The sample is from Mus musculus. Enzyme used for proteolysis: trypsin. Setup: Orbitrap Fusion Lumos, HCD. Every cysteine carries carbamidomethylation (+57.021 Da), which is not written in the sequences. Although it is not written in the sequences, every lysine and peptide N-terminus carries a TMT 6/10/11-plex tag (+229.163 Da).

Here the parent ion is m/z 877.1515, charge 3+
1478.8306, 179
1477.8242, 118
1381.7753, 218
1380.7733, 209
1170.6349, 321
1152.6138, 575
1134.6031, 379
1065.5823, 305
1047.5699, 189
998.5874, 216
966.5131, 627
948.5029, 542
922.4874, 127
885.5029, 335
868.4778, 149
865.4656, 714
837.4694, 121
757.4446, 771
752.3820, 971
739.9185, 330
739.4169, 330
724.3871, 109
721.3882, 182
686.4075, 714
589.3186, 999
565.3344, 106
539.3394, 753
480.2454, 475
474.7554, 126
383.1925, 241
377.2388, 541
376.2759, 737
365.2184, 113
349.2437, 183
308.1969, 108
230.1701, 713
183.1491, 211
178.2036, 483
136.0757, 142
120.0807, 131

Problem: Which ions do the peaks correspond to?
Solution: y1 376.28 | y2 539.34 | y3 686.41 | y4 757.44 | y5 885.50 | y6 998.59 | y8 1170.63 | y10 1380.77 | y11 1477.82 | y11^2 739.42 | b1 377.24 | b3 589.32 | b4 752.38 | b5 865.47 | b6 966.51 | b7 1065.58 | b8 1152.61 | y5-NH3 868.48 | b6-H2O 948.50 | b7-H2O 1047.57 | b8-H2O 1134.60 | a1 349.24 | a4 724.39 | a5 837.47 | internal PPI 308.20 | internal PPIG 365.22 | internal PIGD 383.19 | internal PPIGD 480.25 | immonium F 120.08 | immonium Y 136.08 | tag ion 230.17 | y11^2 M+1 739.92 | y10 M+1 1381.78 | y11 M+1 1478.83

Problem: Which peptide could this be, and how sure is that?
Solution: FPDYLTVSPPIGDLQAFYK
Chance of being right: 99%

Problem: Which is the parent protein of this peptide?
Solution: Arginine--tRNA ligase, cytoplasmic (Rars1, Q9D0I9), residues 256 to 274.